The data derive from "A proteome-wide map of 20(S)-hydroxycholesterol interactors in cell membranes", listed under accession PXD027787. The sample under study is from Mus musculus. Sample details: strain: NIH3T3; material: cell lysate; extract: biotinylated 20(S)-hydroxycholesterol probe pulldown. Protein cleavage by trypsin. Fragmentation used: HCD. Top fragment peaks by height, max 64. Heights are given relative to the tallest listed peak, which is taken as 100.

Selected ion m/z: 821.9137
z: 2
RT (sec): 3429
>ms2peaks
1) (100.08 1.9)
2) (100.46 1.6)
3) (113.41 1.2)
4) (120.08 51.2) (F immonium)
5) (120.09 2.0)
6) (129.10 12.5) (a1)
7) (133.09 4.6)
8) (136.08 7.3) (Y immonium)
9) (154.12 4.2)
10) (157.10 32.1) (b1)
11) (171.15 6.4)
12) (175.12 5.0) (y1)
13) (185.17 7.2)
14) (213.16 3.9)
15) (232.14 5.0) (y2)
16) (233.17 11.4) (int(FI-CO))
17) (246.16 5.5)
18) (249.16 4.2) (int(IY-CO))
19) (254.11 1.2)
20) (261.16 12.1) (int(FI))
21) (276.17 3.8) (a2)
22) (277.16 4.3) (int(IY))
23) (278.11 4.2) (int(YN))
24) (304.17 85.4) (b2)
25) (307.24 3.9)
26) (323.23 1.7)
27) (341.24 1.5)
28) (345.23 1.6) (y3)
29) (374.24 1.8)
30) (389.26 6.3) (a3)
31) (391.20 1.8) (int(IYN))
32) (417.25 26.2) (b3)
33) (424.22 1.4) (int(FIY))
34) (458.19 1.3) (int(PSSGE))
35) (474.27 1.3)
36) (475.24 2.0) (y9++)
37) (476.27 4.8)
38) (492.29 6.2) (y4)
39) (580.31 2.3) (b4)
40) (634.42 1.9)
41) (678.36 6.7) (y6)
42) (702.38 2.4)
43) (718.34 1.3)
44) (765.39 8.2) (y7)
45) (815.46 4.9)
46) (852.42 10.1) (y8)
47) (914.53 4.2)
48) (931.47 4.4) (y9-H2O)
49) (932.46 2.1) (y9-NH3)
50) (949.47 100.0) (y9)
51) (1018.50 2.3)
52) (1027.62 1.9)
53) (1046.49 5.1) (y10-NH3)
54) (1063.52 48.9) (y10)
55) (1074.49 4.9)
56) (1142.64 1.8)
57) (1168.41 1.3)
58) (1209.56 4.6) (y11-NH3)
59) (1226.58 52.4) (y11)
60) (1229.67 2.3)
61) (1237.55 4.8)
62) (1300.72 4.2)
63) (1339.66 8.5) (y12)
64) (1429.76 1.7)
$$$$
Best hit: [Carbamyl]-LFIYNPSSGEFLGR - 90%
Organism: Mus musculus; Observed mass: 1641.813 Da